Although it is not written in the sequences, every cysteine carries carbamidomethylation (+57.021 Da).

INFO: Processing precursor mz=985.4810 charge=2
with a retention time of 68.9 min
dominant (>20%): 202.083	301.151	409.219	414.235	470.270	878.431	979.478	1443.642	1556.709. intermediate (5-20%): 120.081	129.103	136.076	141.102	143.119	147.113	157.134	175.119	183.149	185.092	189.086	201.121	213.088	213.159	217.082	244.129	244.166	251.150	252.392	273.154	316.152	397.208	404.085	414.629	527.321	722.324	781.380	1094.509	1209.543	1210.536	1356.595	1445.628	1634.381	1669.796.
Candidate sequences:
  SNVLLSFDDTPEKDSFR [firm]
Monoisotopic mass: 1968.9429 Da | Mass error: +2.3 ppm | Bond coverage: 12 of 16 | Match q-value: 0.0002 | Protein match: Tuberin (TSC2, P49815) | Location: 918-934 | Precursor neutral mass: 1968.947 Da | Order not fixed by the main ion series: S1-N2, E12-D14, S15-F16
Fragment matches: y1 (175.119); y3 (409.219); y6 (781.380); y7 (878.431); y8 (979.478); y9 (1094.509); y10 (1209.543); y11 (1356.595); y12 (1443.642); y12^2+ (722.324); y13 (1556.709); y14 (1669.796); b2 (202.083); b3 (301.151); b4 (414.235); b5 (527.321); b4-NH3 (397.208); a3 (273.154); internal-DT-CO (189.086); internal-LS (201.121); internal-VL (213.159); internal-DT (217.082); internal-KD (244.129); immonium F (120.081); y10 M+1 (1210.536)

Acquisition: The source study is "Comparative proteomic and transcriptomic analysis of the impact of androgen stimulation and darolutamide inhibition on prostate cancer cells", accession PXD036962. The specimen is from Homo sapiens. Recorded for this sample: strain: VCaP; material: prostate cancer cell line. Digestion enzyme: trypsin. Acquired on Q Exactive Plus with HCD.